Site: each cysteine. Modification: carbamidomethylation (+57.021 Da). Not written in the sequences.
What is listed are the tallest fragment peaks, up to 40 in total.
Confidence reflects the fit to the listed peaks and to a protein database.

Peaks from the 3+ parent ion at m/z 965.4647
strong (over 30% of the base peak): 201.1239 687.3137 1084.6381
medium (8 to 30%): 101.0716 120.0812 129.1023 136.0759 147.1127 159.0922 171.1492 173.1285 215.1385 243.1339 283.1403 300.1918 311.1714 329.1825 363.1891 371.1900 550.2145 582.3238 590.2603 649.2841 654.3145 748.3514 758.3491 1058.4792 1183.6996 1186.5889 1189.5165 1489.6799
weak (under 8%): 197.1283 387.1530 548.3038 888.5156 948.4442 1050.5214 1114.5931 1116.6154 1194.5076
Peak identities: 101.0716 (Q immonium) | 129.1023 (y1-H2O) | 147.1127 (y1) | 159.0922 (W immonium) | 173.1285 (a2) | 197.1283 (VP internal) | 201.1239 (b2) | 283.1403 (PGQ internal) | 300.1918 (b3) | 582.3238 (b6) | 590.2603 (y5) | 687.3137 (y6) | 758.3491 (y7) | 1058.4792 (y9) | 1116.6154 (b11-NH3) | 1189.5165 (y10)
Peptide call: SLVPGQPQLNVCNQAVMNWAPPGCEK
Probability correct: 0.90
Mods: only the fixed ones | Theoretical neutral mass: 2893.3673 Da | Matched intensity: 50% | Backbone bonds with an ion: 9 of 25 | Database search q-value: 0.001 | Protein: N-acetylgalactosamine-6-sulfatase (Galns, Q571E4) | Protein positions: 476-501

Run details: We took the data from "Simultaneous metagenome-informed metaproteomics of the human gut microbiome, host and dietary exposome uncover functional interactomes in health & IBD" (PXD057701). Species in the dataset: Homo sapiens and Mus musculus. Peptides were produced with trypsin as the protease. The fragments were produced by HCD.